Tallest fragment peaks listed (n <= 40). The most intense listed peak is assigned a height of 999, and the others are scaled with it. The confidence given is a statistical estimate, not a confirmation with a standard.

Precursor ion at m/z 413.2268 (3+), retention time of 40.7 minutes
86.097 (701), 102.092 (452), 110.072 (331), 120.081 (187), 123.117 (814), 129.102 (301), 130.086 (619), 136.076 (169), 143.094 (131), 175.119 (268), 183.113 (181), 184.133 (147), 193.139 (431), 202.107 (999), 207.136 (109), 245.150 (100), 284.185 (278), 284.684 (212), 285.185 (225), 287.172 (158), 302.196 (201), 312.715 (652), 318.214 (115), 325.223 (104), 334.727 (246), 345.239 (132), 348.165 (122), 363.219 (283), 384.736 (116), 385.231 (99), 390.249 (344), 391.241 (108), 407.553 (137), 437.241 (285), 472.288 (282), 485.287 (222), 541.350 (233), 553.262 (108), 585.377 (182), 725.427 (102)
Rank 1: QVHPDTGISKR
Certainty: probable, 90%
Other possibilities: -
Calculated monoisotopic mass: 1236.6575 Da; Mass error: +0.9 ppm; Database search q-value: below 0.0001; From protein: Histone H2B (Esi_0037_0094, D7FWI8); Residues: 39-49; Species: Ectocarpus siliculosus; Observed mass: 1236.659 Da; Residues whose order the peaks leave open: Q1-H3, P4-I8, S9-K10
Interpreted peaks: [(86.10, "Imm-L/I"), (110.07, "Imm-H"), (175.12, "y1"), (348.17, "b3-NH3"), (390.25, "y3"), (407.55, "prec-NH3³⁺"), (437.24, "y8²⁺")]

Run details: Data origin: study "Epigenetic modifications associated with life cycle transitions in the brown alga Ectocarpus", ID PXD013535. The biological material was derived from Ectocarpus siliculosus. The proteins had been digested by trypsin. Note that the data were acquired on Q Exactive HF-X with HCD fragmentation.